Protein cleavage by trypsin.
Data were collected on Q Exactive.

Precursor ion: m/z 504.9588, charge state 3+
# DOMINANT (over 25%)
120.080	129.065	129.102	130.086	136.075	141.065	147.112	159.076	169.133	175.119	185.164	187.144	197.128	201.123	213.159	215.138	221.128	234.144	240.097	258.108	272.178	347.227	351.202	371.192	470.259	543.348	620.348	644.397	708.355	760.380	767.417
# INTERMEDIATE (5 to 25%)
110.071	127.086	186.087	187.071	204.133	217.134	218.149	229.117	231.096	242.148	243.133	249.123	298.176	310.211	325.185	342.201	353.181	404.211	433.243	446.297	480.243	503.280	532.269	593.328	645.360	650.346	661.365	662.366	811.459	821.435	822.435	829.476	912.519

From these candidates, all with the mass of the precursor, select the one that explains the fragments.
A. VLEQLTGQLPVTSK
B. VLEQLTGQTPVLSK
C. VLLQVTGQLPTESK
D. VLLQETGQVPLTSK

B
The number of matched b and y ions is 7 for A, 11 for B, 3 for C and 5 for D.

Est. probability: 0.99
Ions assigned:
| m/z | ion |
|---|---|
| 147.11 | y1+ |
| 234.14 | y2+ |
| 347.23 | y3+ |
| 446.30 | y4+ |
| 543.35 | y5+ |
| 272.18 | y5++ |
| 644.40 | y6+ |
| 829.48 | y8+ |
| 213.16 | b2+ |
| 342.20 | b3+ |
| 470.26 | b4+ |
| 129.10 | y1-H2O+ |
| 130.09 | y1-NH3+ |
| 215.14 | y4-NH3++ |
| 811.46 | y8-H2O+ |
| 912.52 | y9-H2O+ |
| 185.16 | a2+ |
| 298.18 | int(TPV) |
| 310.21 | int(PVL) |
| 353.18 | int(LEQ-H2O) |
| 371.19 | int(LEQ) |